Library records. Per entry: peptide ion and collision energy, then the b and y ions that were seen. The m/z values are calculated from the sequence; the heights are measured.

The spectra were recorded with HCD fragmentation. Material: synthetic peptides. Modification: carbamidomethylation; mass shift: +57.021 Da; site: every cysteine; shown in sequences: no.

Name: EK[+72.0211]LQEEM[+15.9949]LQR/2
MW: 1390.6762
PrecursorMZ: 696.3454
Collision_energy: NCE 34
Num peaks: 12
175.119 736 y1+
303.178 317 y2+
330.166 939 b2+
416.262 195 y3+
443.250 256 b3+
475.224 58 y7++
531.766 43 y8++
563.297 230 y4+
692.340 448 y5+
821.382 828 y6+
949.441 846 y7+
1062.525 999 y8+

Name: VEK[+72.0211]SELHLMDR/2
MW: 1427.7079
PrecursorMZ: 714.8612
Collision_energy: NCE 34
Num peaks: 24
175.119 517 y1+
229.118 352 b2+
290.146 108 y2+
336.168 75 y5++
421.186 279 y3+
429.234 253 b3+
448.230 22 b7++
457.232 20 y7++
500.748 94 y8++
516.266 27 b4+
534.270 373 y4+
600.806 375 y9++
645.309 26 b5+
665.327 145 y10++
671.329 607 y5+
758.393 15 b6+
784.413 363 y6+
895.452 112 b7+
913.456 324 y7+
1000.488 999 y8+
1008.536 36 b8+
1200.604 490 y9+
1254.604 30 b10+
1329.647 98 y10+

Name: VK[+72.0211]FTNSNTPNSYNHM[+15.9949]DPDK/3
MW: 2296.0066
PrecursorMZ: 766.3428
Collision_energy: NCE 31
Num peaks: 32
147.113 262 y1+
262.140 191 y2+
300.192 999 b2+
311.131 10 y5++
359.193 679 y3+
375.195 7 b6++
447.260 150 b3+
474.219 65 y4+
482.740 26 b8++
518.214 89 y8++
561.730 18 y9++
621.255 41 y5+
631.804 122 b11++
662.351 17 b5+
667.278 227 y11++
717.801 123 y12++
770.357 25 b13++
774.823 70 y13++
818.339 124 y14++
872.357 35 y7+
875.360 87 y15++
925.884 113 y16++
964.473 9 b8+
969.918 15 b16++
999.418 246 y17++
1035.420 41 y8+
1122.452 30 y9+
1236.495 13 y10+
1262.601 55 b11+
1333.548 304 y11+
1434.595 59 y12+
1548.638 17 y13+

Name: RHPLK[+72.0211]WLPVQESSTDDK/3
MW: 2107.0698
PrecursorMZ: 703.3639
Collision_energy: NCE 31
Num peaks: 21
147.113 999 y1+
189.087 447 y3++
262.140 424 y2+
294.167 157 b2+
352.714 645 b5++
445.753 537 b6++
478.214 33 y4+
502.295 438 b7++
504.304 197 b4+
553.254 422 y10++
565.246 40 y5+
652.278 126 y6+
781.321 91 y7+
866.462 11 b14++
890.500 335 b6+
909.380 229 y8+
976.492 50 y16++
1003.584 683 b7+
1105.501 902 y10+
1199.705 11 b9+
1218.585 54 y11+

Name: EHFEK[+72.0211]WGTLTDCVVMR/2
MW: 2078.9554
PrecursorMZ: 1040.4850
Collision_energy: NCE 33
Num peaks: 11
175.119 326 y1+
267.109 999 b2+
306.159 118 y2+
405.228 63 y3+
414.177 701 b3+
504.296 56 y4+
543.220 300 b4+
743.336 323 b5+
929.415 127 b6+
986.437 73 b7+
1151.555 285 y10+

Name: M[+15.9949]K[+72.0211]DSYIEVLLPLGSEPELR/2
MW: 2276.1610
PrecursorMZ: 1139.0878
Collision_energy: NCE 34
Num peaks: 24
175.119 183 y1+
288.203 117 y2+
348.159 169 b2+
463.186 185 b3+
514.298 240 y4+
550.218 70 b4+
643.341 21 y5+
713.281 49 b5+
730.373 20 y6+
787.394 73 y7+
826.365 38 b6+
900.479 23 y8+
955.408 40 b7+
997.531 999 y9+
1054.476 37 b8+
1110.615 278 y10+
1167.560 27 b9+
1223.699 262 y11+
1322.768 137 y12+
1451.810 217 y13+
1564.895 146 y14+
1727.958 35 y15+
1814.990 45 y16+
1930.017 27 y17+

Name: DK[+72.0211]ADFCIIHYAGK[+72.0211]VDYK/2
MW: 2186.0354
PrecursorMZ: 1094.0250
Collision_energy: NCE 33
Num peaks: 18
147.113 334 y1+
310.176 999 y2+
316.150 738 b2+
387.187 559 b3+
425.203 430 y3+
502.214 465 b4+
524.271 296 y4+
649.283 225 b5+
724.388 81 y5+
781.409 257 y6+
852.446 468 y7+
1015.509 615 y8+
1020.972 39 b16++
1035.482 93 b8+
1152.568 767 y9+
1265.652 439 y10+
1378.737 139 y11+
1463.662 200 b12+

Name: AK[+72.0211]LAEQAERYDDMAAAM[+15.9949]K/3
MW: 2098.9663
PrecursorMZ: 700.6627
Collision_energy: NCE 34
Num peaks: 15
147.113 605 y1+
254.133 68 y5++
272.160 999 b2+
294.148 250 y2+
365.185 126 y3+
385.245 227 b3+
436.222 124 y4+
456.282 247 b4+
594.263 147 y10++
638.300 171 y6+
758.332 113 y13++
822.853 160 y14++
858.372 409 y15++
914.914 552 y16++
1187.518 175 y10+

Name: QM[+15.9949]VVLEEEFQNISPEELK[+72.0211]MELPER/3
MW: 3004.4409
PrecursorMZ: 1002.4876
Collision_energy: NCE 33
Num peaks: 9
175.119 973 y1+
276.101 388 b2+
375.170 247 b3+
401.214 784 y3+
514.298 469 y4+
774.381 579 y6+
1216.624 281 y9+
1442.720 999 y11+
1529.752 449 y12+